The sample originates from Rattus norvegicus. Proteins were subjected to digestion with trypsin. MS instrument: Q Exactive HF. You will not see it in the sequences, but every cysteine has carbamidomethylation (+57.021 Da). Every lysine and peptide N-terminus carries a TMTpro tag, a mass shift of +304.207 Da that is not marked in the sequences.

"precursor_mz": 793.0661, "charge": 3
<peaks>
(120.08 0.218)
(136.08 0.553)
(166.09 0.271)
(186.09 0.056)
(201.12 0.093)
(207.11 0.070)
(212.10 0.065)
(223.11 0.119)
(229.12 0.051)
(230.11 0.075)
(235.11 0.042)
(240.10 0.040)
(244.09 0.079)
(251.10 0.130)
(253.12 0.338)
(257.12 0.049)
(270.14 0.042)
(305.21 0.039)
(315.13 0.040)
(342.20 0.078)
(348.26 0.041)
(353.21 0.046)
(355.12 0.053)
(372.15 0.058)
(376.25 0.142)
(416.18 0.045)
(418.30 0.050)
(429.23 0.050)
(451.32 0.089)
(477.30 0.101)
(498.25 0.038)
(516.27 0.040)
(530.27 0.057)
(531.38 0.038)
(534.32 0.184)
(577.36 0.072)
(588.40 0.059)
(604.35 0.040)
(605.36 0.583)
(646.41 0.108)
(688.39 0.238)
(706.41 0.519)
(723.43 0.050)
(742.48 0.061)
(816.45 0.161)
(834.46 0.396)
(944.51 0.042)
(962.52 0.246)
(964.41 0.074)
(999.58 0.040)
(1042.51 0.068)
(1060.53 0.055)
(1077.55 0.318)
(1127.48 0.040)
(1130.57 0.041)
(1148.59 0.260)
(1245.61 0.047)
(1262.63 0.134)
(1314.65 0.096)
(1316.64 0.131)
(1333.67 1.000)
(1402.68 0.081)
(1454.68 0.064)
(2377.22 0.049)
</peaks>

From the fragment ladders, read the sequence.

The uncharged mass of the precursor at m/z 793.0661 (3+) is 2376.176 Da.

For the y series, read from the C-terminus and start from water plus a proton (19.018):
y1 166.09: +147.07 = F
y2 253.12: +87.03 = S
y3 416.18: +163.06 = Y
From the final y ion to the whole peptide (MH+): 1961.00 = a stretch that the mass alone does not identify

b ions, from the N-terminus, starting at a proton (1.007):
b1 376.25: +375.24 = A with the terminal +304.21
b2 477.30: +101.05 = T
b3 534.32: +57.02 = G
b4 605.36: +71.04 = A
b5 706.41: +101.05 = T
b6 834.46: +128.05 = Q
b7 962.52: +128.06 = Q
b8 1077.55: +115.03 = D
b9 1148.59: +71.04 = A
b10 1262.63: +114.04 = N
b11 1333.67: +71.04 = A

Given the precursor mass, the b ion at 1333.67 and the y ion at 416.18 break bonds that are 628.34 apart: a stretch that the mass alone does not identify

Together the steps give ATGATQQDANA[gap 628.34]YSF, with each open stretch written as its mass.

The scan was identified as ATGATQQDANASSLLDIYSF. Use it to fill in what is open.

SSLLDI weighs 628.343, for the gap of 628.34.
Total: 2376.177 Da calculated, 2376.176 Da from the precursor.

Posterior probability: 99%
Labelled peaks:
ion	m/z
immonium F	120.08
immonium Y	136.08
y1	166.09
internal AN	186.09
internal SL	201.12
internal TQ-18	212.10
internal YS-28	223.11
internal LD	229.12
internal TQ	230.11
y2-18	235.11
internal QD	244.09
internal YS	251.10
y2	253.12
internal QQ	257.12
tag ion	305.21
internal QDA	315.13
internal LLD	342.20
a1	348.26
internal QQD	372.15
b1	376.25
y3	416.18
internal SLLD	429.23
b2	477.30
b3	534.32
a4	577.36
b4	605.36
b5-18	688.39
b5	706.41
b6-18	816.45
b6	834.46
b7-18	944.51
b7	962.52
b8-17	1060.53
b8	1077.55
b9-18	1130.57
b9	1148.59
b10-17	1245.61
b10	1262.63
b11-17	1316.64
b11	1333.67
b12-18	1402.68